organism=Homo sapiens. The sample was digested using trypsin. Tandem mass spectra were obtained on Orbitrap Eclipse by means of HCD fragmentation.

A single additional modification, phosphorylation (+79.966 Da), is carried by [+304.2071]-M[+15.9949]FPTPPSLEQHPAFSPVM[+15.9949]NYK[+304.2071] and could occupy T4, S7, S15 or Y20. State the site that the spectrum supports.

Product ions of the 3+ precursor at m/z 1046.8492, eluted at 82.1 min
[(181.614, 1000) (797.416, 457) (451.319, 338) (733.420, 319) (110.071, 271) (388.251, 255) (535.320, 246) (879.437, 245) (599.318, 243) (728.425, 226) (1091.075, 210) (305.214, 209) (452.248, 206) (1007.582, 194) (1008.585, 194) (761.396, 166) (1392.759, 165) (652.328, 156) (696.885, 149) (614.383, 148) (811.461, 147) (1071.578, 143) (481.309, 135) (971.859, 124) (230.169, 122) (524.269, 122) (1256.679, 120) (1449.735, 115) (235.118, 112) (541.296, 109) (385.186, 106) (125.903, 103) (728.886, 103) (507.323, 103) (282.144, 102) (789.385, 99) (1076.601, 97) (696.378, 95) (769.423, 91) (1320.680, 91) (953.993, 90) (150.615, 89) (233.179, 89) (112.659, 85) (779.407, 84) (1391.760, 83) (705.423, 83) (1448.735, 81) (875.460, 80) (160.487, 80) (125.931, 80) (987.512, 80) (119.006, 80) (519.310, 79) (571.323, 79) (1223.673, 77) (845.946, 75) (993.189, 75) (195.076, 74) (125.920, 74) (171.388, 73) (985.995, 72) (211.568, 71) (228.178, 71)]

y2 at 614.383, y3 at 728.425 and y6 at 1071.578 will fit S15 but will not fit Y20. Checked against b9 at 1320.680 and b10 at 1448.735: S15 fits, no fit for S7. Compatible with b9 at 1320.680 and b10 at 1448.735: S15. Not compatible: T4. Assigned site S15: [+304.2071]-M[+15.9949]FPTPPSLEQHPAFS[+79.9663]PVM[+15.9949]NYK[+304.2071].

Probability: 99%
Peaks accounted for: 110.071 -> imm H, 282.144 -> internal PPS, 305.214 -> intact tag, 451.319 -> y1, 452.248 -> b1, 524.269 -> internal PPSLE, 535.320 -> b2-CH4SO, 571.323 -> a2, 599.318 -> b2, 614.383 -> y2, 652.328 -> internal PPSLEQ, 728.425 -> y3, 733.420 -> b4-CH4SO, 769.423 -> a4, 779.407 -> b4-H2O, 797.416 -> b4, 811.461 -> y4-CH4SO, 875.460 -> y4, 1007.582 -> y6-CH4SO, 1008.585 -> y6-CH4SO 13C, 1071.578 -> y6, 1256.679 -> b9-CH4SO, 1320.680 -> b9, 1448.735 -> b10, 1449.735 -> b10 13C